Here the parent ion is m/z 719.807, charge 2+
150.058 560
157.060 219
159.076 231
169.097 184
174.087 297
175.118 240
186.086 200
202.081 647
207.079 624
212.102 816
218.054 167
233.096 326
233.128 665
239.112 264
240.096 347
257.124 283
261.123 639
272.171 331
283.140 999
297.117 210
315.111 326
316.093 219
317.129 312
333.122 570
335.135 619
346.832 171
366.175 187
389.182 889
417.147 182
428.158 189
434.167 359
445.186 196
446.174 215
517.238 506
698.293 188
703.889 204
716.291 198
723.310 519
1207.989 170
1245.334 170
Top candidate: NSMTPNAPYQQGM
How sure: 99%
Mods: none; Molecular formula: C59H91N17O21S2; Calculated mass: 1437.6017 Da; Matched intensity: 56%; Backbone bonds with an ion: 7 of 12; Source protein: AT-rich interactive domain-containing protein 1B (ARID1B, Q8NFD5); Species: Homo sapiens; Order not fixed by the main ion series: N1-S2, P5-A7, P8-Q10
Ions assigned:
ion	m/z
y1	150.058
a2	174.087
b2	202.081
y2	207.079
int PNA	283.140
b3-18	315.111
b3-17	316.093
y3-18	317.129
b3	333.122
y3	335.135
int PYQ	389.182
b4-17	417.147
b4	434.167
y4-18	445.186
y4-17	446.174
int PYQQ	517.238
b7-18	698.293
y6	723.310

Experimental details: The sample material stems from Homo sapiens. Experimental condition: material: cells; extract: streptavidin pull-down of biotinylated proteins. The sample was digested using trypsin. The spectra were recorded on Q Exactive HF. Where isotope peaks gave a fragment's charge, it was converted to its singly charged m/z.